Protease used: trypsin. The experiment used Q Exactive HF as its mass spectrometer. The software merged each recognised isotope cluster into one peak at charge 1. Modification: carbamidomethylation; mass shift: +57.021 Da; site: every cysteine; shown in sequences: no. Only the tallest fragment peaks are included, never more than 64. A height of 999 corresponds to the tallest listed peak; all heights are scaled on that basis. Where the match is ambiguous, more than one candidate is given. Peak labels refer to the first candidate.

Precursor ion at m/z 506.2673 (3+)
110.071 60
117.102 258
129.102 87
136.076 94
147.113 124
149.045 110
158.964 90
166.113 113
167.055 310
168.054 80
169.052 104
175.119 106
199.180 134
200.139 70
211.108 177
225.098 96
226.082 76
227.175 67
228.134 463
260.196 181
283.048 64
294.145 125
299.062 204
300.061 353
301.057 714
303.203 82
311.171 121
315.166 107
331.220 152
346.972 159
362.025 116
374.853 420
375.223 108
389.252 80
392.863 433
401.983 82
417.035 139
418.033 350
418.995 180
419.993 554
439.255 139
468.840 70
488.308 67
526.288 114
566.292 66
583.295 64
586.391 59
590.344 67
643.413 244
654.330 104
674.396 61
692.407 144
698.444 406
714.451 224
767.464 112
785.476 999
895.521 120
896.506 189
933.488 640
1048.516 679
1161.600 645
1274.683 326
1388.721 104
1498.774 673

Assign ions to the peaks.
  1048.516 y9
  1161.600 y10
  933.488 y8
  228.134 VAG internal
  1274.683 y11
  331.220 y2
  166.113 y2++
  175.119 y1
  654.330 y6-NH3
  1388.721 y12
  225.098 b2-H2O
  136.076 Y immonium
  226.082 b2-NH3
  566.292 b5-H2O
  583.295 y5-NH3

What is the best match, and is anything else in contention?
1. QNILDYVAGPDRR (prob. 0.99)

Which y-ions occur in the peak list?
y1, y2, y8, y9, y10, y11 and y12.

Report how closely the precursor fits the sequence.
The calculated m/z is 506.2671, so the error is +0.4 ppm.

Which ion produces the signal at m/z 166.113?
m/z 166.113 is labelled y2++, which refers to the last 2 residues (RR), charge 2+.